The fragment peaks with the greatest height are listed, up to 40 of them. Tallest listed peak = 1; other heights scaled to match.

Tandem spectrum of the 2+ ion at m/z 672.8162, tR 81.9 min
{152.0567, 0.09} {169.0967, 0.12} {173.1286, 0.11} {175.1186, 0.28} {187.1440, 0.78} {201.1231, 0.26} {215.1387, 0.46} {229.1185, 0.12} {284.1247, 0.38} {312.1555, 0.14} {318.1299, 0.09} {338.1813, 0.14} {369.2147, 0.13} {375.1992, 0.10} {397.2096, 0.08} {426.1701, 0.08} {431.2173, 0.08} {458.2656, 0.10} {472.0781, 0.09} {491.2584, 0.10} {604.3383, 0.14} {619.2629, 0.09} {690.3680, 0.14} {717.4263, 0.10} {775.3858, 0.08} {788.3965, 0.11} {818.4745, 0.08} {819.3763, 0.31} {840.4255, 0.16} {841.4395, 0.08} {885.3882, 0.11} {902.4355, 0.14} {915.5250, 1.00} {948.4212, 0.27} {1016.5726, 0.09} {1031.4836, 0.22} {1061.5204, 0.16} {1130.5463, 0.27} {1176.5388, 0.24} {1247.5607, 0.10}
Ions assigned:
169.0967 b2
175.1186 y1
284.1247 b3
369.2147 a4
375.1992 y3
397.2096 b4
619.2629 y5
819.3763 y7
948.4212 y8
1061.5204 y9
1176.5388 y10
1247.5607 y11
Ranked matches:
* PADIESLEDAER (prob. 99%)
Mods: none | Molecular formula: C55H89N15O24 | Theoretical neutral mass: 1343.6205 Da | Mass error: -2.0 ppm | Share of listed intensity explained: 30% | Backbone bonds with an ion: 8 of 11 | From protein: DUF2267 domain-containing protein (aq_888, O67038) | Residues: 101-112 | Precursor neutral mass: 1343.618 Da

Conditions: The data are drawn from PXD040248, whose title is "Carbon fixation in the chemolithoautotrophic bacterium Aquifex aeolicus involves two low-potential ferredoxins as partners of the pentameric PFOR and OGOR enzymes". The analysed material came from Aquifex aeolicus. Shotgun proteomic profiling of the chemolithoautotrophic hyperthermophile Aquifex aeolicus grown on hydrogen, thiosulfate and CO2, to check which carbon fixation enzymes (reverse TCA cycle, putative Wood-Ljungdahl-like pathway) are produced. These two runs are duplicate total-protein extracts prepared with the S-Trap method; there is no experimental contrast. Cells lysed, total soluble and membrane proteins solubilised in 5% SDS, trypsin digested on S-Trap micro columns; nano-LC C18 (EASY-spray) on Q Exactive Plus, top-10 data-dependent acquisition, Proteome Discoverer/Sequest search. Sample conditions: strain: VF5; material: cells; medium: SME mineral medium with thiosulfate under H2/CO2; time: late exponential phase; extract: total protein extract (5% SDS), S-Trap digestion. The protein sample was treated with trypsin for digestion. Fragmentation was done with HCD.